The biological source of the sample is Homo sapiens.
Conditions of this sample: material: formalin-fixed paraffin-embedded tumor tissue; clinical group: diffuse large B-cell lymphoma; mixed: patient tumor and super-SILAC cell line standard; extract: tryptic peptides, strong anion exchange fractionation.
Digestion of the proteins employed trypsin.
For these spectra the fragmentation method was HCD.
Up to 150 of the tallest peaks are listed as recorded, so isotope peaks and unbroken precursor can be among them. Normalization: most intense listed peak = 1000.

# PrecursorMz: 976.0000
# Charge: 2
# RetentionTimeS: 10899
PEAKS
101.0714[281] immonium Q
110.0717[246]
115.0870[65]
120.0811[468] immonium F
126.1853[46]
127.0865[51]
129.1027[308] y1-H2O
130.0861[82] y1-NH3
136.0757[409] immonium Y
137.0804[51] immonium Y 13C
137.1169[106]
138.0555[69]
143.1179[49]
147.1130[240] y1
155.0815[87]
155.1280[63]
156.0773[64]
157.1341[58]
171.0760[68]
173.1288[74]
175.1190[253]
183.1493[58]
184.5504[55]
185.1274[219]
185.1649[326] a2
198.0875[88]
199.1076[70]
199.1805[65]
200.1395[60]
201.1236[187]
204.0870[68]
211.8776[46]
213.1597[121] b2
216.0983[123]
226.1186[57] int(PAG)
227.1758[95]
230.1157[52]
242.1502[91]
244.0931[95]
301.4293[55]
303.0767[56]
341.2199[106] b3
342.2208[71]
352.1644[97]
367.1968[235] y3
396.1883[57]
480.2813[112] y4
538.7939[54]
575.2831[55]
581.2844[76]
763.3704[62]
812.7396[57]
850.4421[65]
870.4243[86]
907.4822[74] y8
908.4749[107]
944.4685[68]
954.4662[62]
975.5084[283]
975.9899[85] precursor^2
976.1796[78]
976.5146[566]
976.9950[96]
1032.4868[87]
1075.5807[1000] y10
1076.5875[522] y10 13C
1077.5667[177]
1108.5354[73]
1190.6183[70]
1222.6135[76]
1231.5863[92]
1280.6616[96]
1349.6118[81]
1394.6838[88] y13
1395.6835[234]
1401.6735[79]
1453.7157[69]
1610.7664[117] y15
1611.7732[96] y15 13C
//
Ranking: {"VIQSQ[+0.9840]DGFPAGQELLGYK": "uncertain, 50%", "VIQSQDGFPAGQELLGYK as its M+1 isotope": "outside chance, 25%", "VIQSQDGFPAGQ[+0.9840]ELLGYK": "outside chance, 15%"}
Protein: Desmocollin-1 (DSC1, Q08554); Protein positions: 477-494; Protein's organism: Homo sapiens